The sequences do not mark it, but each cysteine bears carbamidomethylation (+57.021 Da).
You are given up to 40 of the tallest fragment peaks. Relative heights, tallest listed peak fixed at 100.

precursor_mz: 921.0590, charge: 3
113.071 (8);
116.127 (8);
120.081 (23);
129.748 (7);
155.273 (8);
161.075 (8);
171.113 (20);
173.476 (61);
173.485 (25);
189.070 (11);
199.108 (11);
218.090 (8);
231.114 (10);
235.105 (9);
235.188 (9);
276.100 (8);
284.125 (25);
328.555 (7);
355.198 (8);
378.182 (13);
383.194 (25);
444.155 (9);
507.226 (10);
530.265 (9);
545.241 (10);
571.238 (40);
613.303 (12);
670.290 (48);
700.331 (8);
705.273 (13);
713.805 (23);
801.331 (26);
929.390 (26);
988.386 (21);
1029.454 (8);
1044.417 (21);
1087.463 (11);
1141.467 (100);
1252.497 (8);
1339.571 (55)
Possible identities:
* GMLDGACPGEVFTSPTPDQMYECAK | high, 99%
Mods: only the fixed ones
Chemical formula: C116H177N29O41S4
Monoisotopic mass: 2760.1540 Da
Mass error: +0.4 ppm
Cleavages seen: 14 of 24
Source protein: phosphoenolpyruvate--glycerone phosphotransferase (DVU_0979, Q72DF0)
Neutral mass: 2760.155 Da
Fragment assignments:
378.18: y3
507.23: y4
670.29: y5
801.33: y6
929.39: y7
1044.42: y8
1141.47: y9
571.24: y9^2
1339.57: y11
713.81: y12^2
189.07: b2
545.24: b6
705.27: b7
988.39: b10
1087.46: b11
161.08: a2
171.11: int PT-CO
199.11: int PT
284.13: int PGE
383.19: int PGEV
444.16: int CPGE
530.27: int PGEVF
120.08: immonium F

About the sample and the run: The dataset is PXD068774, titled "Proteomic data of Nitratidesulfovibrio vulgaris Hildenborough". The origin of the sample is Nitratidesulfovibrio vulgaris str. Hildenborough. Sample details: strain: Hildenborough DSM 644; material: whole cell pellet; treatment: no sulfamethoxazole; dose: 0 µM; medium: hydrogen, acetate, sulfate; time: day 31, late stationary phase; extract: tryptic digest of crude extract. Peptides were produced with trypsin as the protease. Fragmentation: HCD; instrument: Orbitrap Fusion.